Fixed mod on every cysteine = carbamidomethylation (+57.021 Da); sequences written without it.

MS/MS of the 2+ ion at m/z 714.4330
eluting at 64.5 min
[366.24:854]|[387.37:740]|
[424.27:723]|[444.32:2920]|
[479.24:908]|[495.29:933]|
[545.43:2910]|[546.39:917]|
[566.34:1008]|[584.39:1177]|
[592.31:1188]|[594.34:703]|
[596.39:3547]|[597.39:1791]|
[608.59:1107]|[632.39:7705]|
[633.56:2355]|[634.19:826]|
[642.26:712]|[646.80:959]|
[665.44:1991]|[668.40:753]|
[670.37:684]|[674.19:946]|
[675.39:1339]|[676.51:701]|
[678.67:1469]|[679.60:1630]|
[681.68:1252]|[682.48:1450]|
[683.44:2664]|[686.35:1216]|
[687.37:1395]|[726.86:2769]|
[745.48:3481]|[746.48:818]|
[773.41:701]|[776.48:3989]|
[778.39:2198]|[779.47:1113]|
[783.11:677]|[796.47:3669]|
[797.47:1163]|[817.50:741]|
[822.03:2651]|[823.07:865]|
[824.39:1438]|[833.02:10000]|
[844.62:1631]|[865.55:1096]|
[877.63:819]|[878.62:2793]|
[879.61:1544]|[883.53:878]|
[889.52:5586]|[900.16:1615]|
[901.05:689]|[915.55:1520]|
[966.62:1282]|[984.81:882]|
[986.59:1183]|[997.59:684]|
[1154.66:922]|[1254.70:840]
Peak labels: 387.37 [y3 +IVR] | 444.32 [y4 +G] | 545.43 [y5 +T] | 632.39 [y6 +S] | 745.48 [y7 +L] | 844.62 [y8 +V] | 915.55 [y9 +A] | 986.59 [y10 +A] | 594.34 [y12++ +SL] | 584.39 [b7] | 683.44 [b8 +V] | 796.47 [b9 +L] | 883.53 [b10 +S] | 1154.66 [b13 +TGI] | 424.27 [b5-H2O] | 495.29 [b6-H2O] | 566.34 [b7-H2O] | 665.44 [b8-H2O] | 865.55 [b10-H2O] | 966.62 [b11-H2O] | 546.39 [y5 isotope] | 633.56 [y6 isotope] | 746.48 [y7 isotope] | 797.47 [b9 isotope]
Plausible peptides:
  AVASLAAVLSTGIVR [99%]
Mods: none
Molecular formula: C63H114N18O19
Precursor mass error: +0.5 ppm
Matched intensity: 40%
Species: Trypanosoma cruzi
Order taken from the database: A1-A3, S4-L5, V14-R15

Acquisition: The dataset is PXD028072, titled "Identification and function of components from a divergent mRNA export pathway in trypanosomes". The sample comes from Trypanosoma cruzi Dm28c. The sample: strain: Dm28c; treatment: pull-down bait TcSub2. Peptides were produced with trypsin as the protease. For these measurements the instrument was LTQ Orbitrap XL ETD. Fragment m/z values are accurate only to about 0.5.